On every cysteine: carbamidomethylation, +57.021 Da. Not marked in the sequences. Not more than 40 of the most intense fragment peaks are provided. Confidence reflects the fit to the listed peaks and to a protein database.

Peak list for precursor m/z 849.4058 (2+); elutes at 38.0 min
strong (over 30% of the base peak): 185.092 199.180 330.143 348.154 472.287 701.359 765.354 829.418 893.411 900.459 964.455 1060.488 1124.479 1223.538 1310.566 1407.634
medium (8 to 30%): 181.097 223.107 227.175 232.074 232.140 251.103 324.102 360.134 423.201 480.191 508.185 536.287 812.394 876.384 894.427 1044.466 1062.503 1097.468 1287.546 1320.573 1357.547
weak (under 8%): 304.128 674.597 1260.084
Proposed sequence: IIPSYCAQGGDITM[+15.9949]R
Assignment confidence: confident, 99%
Not ruled out: nothing close
Mods: oxidation on M14
Monoisotopic mass: 1696.7913 Da
Mass error: +3.4 ppm
Bond coverage: 8 of 14
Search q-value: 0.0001
Protein match: Cyclophilin (LMXM_16_1200, E9AQT1)
Residues: 129-143
Organism: Leishmania mexicana
Stretches of unproven order: P3-S4, G9-D11, T13-R15
Matched peaks: y3 = 423.20, y4 = 536.29, y7 = 765.35, y8 = 893.41, y9 = 964.46, y10 = 1124.48, y11 = 1287.55, b2 = 227.18, y4-CH4SO = 472.29, y7-CH4SO = 701.36, y8-CH4SO = 829.42, y8-NH3 = 876.38, y9-CH4SO = 900.46, y10-CH4SO = 1060.49, y11-CH4SO = 1223.54, y12-NH3 = 1357.55, y13-CH4SO = 1407.63, a2 = 199.18, int(PSY-H2O) = 330.14, int(PSY) = 348.15, int(CAQ) = 360.13, int(PSYC) = 508.19

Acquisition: Organism of origin: Leishmania mexicana MHOM/GT/2001/U1103. Digest: trypsin. Instrument: Q Exactive, HCD.